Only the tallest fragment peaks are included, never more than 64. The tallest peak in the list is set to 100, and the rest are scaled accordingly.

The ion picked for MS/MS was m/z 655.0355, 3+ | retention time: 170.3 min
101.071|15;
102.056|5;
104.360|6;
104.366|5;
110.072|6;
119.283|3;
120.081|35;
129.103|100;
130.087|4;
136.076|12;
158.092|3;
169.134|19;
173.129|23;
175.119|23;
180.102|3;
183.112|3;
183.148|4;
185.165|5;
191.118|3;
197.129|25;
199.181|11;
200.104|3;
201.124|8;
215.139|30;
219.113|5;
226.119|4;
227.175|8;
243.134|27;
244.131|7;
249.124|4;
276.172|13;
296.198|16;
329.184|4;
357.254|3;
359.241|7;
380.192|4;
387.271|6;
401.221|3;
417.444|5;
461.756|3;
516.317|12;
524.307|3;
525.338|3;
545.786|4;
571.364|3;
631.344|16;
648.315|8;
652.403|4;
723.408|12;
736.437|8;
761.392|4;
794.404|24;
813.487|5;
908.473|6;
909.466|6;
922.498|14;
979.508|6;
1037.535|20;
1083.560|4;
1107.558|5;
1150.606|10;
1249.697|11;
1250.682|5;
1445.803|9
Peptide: IEFKPVVIDKYDEIVR [99%]
PTMs: none
Calculated mass: 1962.0826 Da
Intensity explained: 54%
Bonds covered: 11 of 15
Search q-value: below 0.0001
Protein match: General L-amino acid-binding periplasmic protein AapJ (aapJ_2, A0ABR4RI95)
Position in protein: 168-183
Taxon: Bordetella bronchiseptica
Stretches of unproven order: I1-E2, F3-K4, P5-V6, I14-V15
Peak annotations:
102.056  imm E
120.081  imm F
136.076  imm Y
158.092  y1-NH3
169.134  PV-CO internal
175.119  y1
197.129  PV internal
215.139  a2
243.134  b2
244.131  DK internal
276.172  FK internal
296.198  PVV internal
387.271  y3
461.756  y7 2+
516.317  y4
524.307  PVVID internal
631.344  y5
652.403  PVVIDK internal
723.408  y12 2+
794.404  y6
813.487  b7
922.498  y7
1037.535  y8
1150.606  y9
1249.697  y10
1445.803  y12

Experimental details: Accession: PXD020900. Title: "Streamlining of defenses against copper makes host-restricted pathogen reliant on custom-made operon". The origin of the sample is Bordetella bronchiseptica. Sample details: material: cells; medium: Stainer-Scholte medium. The enzyme used for digestion was trypsin. What were the spectra measured on? Q Exactive.